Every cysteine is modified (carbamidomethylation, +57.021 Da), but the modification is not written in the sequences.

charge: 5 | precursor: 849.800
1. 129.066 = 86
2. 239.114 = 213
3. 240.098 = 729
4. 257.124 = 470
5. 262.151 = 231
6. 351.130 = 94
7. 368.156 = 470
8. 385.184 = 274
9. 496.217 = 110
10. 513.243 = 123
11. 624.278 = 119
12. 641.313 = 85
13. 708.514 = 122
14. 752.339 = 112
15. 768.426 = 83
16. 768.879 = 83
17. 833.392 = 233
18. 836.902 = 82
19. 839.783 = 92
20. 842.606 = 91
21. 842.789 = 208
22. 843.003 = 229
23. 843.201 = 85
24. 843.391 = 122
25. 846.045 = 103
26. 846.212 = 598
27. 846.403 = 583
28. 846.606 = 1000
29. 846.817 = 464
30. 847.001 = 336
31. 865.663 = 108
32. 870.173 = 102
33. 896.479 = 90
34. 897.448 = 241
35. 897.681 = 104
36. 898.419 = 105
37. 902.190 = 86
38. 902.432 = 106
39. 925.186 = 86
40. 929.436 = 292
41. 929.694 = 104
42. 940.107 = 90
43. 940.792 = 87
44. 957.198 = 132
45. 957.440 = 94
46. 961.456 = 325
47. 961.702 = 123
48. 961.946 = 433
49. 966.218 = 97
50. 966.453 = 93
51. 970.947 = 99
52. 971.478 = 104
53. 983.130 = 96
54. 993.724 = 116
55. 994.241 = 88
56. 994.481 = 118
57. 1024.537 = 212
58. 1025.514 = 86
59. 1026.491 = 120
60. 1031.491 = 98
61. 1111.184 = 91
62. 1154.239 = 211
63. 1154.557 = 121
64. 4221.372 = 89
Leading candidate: QQQQQQQQQQQQHQHQQQQQQ[Deamidated]QQQQQQQQHLSR (prob. 0.20) / QQQQQQQQQQQQHQHQQQQQ[Deamidated]QQQQQQQQQHLSR (prob. 0.15) / QQQQQQQQQQQQHQHQQQQQQQQQQ[Deamidated]QQQQHLSR (prob. 0.05) / QQQQQQQQQQQQHQHQQQQQQQ[Deamidated]QQQQQQQHLSR (prob. 0.05) / something else (prob. 0.55)
Matched peaks (first sequence):
  239.114 b2-18
  240.098 b2-17
  257.124 b2
  262.151 y2
  368.156 b3-17
  385.184 b3
  496.217 b4-17
  513.243 b4
  624.278 b5-17
  641.313 b5
  752.339 b6-17
  768.426 y6
  768.879 y12^2
  833.392 y13^2
  846.212 precursor-18^5
  846.403 precursor-17^5
  846.606 precursor-17^5 isotope
  896.479 y7
  897.448 y14^2
  961.456 y15^2
  961.946 b15-17^2
  1024.537 y8
  1025.514 y16^2
  1031.491 y24^3

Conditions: Origin (species): Homo sapiens. Frag. method: HCD.